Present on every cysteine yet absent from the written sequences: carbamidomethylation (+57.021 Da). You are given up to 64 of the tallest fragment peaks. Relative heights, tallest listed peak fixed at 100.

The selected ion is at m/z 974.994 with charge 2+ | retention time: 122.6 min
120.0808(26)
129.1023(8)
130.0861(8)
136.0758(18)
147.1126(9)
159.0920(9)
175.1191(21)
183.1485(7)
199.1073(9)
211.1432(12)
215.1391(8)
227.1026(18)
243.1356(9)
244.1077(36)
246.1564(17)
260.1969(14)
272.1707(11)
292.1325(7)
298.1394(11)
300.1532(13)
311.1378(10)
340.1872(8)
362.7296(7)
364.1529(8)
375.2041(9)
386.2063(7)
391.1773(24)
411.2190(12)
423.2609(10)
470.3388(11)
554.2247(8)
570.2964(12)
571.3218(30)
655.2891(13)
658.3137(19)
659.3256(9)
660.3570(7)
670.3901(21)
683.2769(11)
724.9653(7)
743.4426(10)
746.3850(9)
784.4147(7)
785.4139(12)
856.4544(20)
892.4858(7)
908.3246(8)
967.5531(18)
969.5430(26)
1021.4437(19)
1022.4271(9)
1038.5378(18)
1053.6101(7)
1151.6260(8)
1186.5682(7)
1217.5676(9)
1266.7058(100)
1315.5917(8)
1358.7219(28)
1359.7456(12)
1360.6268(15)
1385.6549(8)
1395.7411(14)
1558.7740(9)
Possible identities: {"GWFYEPTVLADVPLDAR": "99%"}
Calculated mass: 1947.9731 Da | Bonds covered: 11 of 16 | Observed mass: 1947.973 Da
Annotation: 120.0808: imm. F; 136.0758: imm. Y; 159.0920: imm. W; 175.1191: y1; 183.1485: PL-28 internal; 199.1073: PT internal; 211.1432: PL internal; 227.1026: EP internal; 244.1077: b2; 246.1564: y2; 300.1532: LAD internal; 311.1378: FY internal; 391.1773: b3; 571.3218: y5; 655.2891: a5; 670.3901: y6; 683.2769: b5; 785.4139: y7; 856.4544: y8; 969.5430: y9; 1266.7058: y12; 1395.7411: y13

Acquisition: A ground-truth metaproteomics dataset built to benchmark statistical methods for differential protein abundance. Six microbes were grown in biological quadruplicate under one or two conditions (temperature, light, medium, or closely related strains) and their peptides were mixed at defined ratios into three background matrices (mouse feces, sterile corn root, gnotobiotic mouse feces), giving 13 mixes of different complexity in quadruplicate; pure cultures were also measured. Proteins were subjected to digestion with trypsin. Note that the data were acquired on Orbitrap Exploris 480 with HCD fragmentation.